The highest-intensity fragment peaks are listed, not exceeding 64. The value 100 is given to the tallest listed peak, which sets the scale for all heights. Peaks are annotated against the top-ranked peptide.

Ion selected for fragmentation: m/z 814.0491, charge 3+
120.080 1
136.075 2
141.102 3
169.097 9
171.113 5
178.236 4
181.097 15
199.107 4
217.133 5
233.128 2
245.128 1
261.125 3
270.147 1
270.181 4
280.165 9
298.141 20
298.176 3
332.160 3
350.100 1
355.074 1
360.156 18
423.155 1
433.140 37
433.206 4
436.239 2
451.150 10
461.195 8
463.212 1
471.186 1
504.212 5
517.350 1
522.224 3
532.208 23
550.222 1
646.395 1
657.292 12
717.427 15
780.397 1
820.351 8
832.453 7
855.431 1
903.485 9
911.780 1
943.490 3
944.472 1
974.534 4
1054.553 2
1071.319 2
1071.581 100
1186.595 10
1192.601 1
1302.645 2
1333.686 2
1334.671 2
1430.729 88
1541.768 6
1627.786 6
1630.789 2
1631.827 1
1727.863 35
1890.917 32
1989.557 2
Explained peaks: [(120.080, "Imm-F"), (136.075, "Imm-Y"), (141.102, "internal-PA-CO"), (169.097, "internal-PA"), (171.113, "internal-TP-CO"), (181.097, "internal-TP-H2O"), (199.107, "internal-TP"), (217.133, "internal-PF-CO"), (233.128, "internal-YP-CO"), (245.128, "internal-PF"), (261.125, "internal-YP"), (280.165, "internal-PTV-H2O"), (298.141, "internal-PAE"), (298.176, "internal-PTV"), (332.160, "internal-YPA"), (350.100, "b3"), (360.156, "internal-PFD"), (423.155, "a4"), (433.140, "b4-H2O"), (451.150, "b4"), (517.350, "y4"), (522.224, "a5"), (532.208, "b5-H2O"), (550.222, "b5"), (646.395, "y5"), (657.292, "internal-PAEPFD"), (717.427, "y6"), (780.397, "y14 2+"), (832.453, "y7"), (855.431, "y16-H2O 2+"), (903.485, "y8"), (974.534, "y9"), (1054.553, "y10-NH3"), (1071.581, "y10"), (1186.595, "y11"), (1333.686, "y12"), (1430.729, "y13"), (1541.768, "y14-H2O"), (1630.789, "y15"), (1727.863, "y16"), (1890.917, "y17")]
Call: C[Trioxidation]TPTVYPAEPFDPAADAETLRK, probability 85%
Chemical formula: C106H162N26O38S; Precursor error: -0.4 ppm; Matched intensity: 90%; Bonds covered: 16 of 21

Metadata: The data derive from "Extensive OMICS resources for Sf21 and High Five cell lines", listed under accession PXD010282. The study's record names Spodoptera frugiperda and Trichoplusia ni. The protein sample was treated with trypsin for digestion. Peaks come from MaxQuant's processed lists, in which most multiply charged fragments are given as 1+.